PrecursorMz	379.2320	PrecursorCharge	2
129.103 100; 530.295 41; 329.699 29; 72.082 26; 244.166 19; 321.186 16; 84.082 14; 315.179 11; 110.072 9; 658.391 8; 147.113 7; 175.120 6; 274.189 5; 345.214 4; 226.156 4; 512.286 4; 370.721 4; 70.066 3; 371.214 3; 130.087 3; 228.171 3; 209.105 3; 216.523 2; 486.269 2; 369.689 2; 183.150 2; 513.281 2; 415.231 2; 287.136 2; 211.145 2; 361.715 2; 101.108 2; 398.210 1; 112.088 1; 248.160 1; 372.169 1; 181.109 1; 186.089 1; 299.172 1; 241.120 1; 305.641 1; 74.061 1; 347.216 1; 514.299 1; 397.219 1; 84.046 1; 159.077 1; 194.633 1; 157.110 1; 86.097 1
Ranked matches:
#1 VKGQTPK | fairly high
Formula: C33H60N10O10 | Monoisotopic mass: 756.4494 Da | Precursor error: +0.1 ppm | Share of listed intensity explained: 82% | Backbone bonds with an ion: 5 of 6 | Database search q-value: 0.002 | Source protein: 40S ribosomal protein S30 (Esi_0158_0028, D8LG80)
Marked peaks: 70.066 [P immonium], 72.082 [V immonium], 74.061 [T immonium], 84.046 [Q-17 immonium], 84.082 [K-17 immonium], 101.108 [K immonium], 129.103 [y1-18], 130.087 [y1-17], 147.113 [y1], 186.089 [internal GQ], 211.145 [b2-17], 226.156 [y2-18], 228.171 [b2], 244.166 [y2], 287.136 [internal GQT], 321.186 [y6-17^2], 329.699 [y6^2], 345.214 [y3], 370.721 [prec-17^2], 415.231 [internal KGQT], 512.286 [y5-18], 514.299 [b5], 530.295 [y5], 658.391 [y6]

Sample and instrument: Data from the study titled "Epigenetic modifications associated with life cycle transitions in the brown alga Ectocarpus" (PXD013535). The biological material was derived from Ectocarpus siliculosus. Recorded for this sample: strain: Ec32; material: histones from isolated nuclei; extract: acid-extracted histones, SDS-PAGE gel band, protease digest. The digestion used trypsin. MS2 spectra: HCD, acquired on Q Exactive HF-X.